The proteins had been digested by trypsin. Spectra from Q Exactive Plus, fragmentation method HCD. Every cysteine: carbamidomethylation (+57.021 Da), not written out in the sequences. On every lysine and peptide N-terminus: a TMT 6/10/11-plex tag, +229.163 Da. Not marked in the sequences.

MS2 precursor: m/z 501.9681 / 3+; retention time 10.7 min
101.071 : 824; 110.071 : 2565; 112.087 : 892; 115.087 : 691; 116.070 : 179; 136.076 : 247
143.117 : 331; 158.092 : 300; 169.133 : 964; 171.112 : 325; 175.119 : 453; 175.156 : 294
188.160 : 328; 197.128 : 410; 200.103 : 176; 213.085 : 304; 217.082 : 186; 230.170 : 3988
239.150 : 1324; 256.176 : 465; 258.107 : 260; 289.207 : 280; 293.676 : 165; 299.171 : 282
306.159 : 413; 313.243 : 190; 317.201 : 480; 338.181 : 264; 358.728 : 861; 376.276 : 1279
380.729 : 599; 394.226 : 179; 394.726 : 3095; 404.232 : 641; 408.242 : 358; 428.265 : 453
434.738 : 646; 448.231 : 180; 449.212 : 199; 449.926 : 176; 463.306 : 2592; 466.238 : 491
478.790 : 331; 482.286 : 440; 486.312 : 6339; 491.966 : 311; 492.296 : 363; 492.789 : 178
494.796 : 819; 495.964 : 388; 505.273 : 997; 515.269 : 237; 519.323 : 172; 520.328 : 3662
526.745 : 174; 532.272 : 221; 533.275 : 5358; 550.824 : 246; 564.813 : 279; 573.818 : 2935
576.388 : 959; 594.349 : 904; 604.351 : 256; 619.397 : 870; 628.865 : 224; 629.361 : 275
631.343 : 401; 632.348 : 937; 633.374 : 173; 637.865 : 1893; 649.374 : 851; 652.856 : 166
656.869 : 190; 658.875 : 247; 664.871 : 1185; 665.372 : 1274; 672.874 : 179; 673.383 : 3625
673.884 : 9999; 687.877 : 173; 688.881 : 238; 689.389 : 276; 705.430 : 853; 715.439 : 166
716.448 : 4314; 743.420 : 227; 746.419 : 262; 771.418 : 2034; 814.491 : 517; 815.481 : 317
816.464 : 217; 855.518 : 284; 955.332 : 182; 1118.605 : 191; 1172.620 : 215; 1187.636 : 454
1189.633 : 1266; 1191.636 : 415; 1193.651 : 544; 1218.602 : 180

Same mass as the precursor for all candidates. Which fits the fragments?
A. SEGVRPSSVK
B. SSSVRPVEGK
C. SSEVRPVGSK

C - SSEVRPVGSK.

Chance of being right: 0.99
Explained peaks:
y7^2 486.31
b3 533.28
y5 716.45
cleaved tag 230.17
y3 520.33
b5^2 394.73
y2 463.31
b5-17 771.42
y1 376.28
internal PV-28 169.13
b4 632.35
y9^2 594.35
immonium R-17 112.09
y4 619.40
y5^2 358.73
b6-17^2 434.74
b2 404.23
b1 317.20
internal VR 256.18
y6-17^2 428.27
internal PV 197.13
prec-18^3 495.96
y6-17 855.52
a1 289.21
b9^2 564.81
a4 604.35
b3-18 515.27
internal SE 217.08
b7^2 492.79